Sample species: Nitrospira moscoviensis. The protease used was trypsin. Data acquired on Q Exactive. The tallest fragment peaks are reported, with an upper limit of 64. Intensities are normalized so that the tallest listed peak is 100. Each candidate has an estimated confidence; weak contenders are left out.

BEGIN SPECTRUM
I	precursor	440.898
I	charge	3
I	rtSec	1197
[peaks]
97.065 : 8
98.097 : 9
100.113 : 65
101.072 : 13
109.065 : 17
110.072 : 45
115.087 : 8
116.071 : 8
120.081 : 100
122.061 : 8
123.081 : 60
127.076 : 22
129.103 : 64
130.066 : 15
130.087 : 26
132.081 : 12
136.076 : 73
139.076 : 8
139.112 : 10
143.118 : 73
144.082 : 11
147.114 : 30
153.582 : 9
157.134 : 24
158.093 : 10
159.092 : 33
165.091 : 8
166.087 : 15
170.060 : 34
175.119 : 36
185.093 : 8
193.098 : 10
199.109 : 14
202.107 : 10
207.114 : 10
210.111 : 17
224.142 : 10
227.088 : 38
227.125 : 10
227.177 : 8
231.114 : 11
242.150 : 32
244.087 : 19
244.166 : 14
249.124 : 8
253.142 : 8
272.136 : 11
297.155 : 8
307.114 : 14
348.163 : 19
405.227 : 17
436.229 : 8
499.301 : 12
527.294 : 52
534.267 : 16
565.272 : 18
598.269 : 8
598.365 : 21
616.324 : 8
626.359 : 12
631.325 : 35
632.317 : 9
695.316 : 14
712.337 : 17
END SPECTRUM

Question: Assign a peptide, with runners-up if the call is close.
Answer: DRLAAVPEFM[Oxidation]R (almost certain)

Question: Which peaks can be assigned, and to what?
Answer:
F immonium 120.081
y1-NH3+ 158.093
y1+ 175.119
int(AAV) 242.150
b2+ 272.136
y5++ 348.163
y3-CH4SO+ 405.227
a5+ 499.301
b5+ 527.294
y4-CH4SO+ 534.267
b10-NH3++ 565.272
y4+ 598.269
a6+ 598.365
b6+ 626.359
y5-CH4SO+ 631.325
y5+ 695.316